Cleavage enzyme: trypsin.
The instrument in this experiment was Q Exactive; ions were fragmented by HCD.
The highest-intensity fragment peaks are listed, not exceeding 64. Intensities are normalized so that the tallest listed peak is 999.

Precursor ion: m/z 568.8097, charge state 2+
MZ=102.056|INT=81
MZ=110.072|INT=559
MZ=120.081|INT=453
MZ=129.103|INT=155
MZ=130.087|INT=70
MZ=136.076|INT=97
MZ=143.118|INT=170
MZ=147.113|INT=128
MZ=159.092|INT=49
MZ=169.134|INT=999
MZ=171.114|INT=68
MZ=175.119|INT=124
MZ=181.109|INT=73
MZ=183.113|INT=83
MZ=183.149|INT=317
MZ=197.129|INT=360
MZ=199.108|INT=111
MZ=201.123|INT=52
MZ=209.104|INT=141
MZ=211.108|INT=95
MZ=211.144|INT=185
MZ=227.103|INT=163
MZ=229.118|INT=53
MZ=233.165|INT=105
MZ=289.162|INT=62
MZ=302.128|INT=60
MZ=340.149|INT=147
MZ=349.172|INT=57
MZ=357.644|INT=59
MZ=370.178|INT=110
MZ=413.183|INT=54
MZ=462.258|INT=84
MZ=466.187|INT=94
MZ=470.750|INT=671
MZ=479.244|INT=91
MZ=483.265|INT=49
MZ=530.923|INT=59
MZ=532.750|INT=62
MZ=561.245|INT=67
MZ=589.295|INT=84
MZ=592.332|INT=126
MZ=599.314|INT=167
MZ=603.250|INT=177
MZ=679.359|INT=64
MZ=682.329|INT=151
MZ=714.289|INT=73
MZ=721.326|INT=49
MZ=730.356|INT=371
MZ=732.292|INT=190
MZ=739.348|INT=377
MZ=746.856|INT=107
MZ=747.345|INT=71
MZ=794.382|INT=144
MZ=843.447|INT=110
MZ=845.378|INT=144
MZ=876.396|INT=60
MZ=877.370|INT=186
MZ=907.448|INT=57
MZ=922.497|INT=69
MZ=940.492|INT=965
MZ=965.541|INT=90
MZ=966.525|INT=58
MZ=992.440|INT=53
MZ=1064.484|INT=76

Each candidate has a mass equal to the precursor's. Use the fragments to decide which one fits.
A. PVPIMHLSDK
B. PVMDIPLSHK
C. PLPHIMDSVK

Choose A, PVPIMHLSDK. b and y ions that find a matching peak: 9 for A, 4 for B and 2 for C.

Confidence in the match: 99%
Peak identities: H immonium = 110.072; y1-H2O = 129.103; y1-NH3 = 130.087; y1 = 147.113; a2 = 169.134; int LS-H2O = 183.113; int PI-CO = 183.149; b2 = 197.129; int LS = 201.123; int PI = 211.144; y3 = 349.172; y4 = 462.258; y8++ = 470.750; int PIMH = 479.244; int PIMHL = 592.332; y5 = 599.314; int PIMHLS = 679.359; y6 = 730.356; y7 = 843.447; y8 = 940.492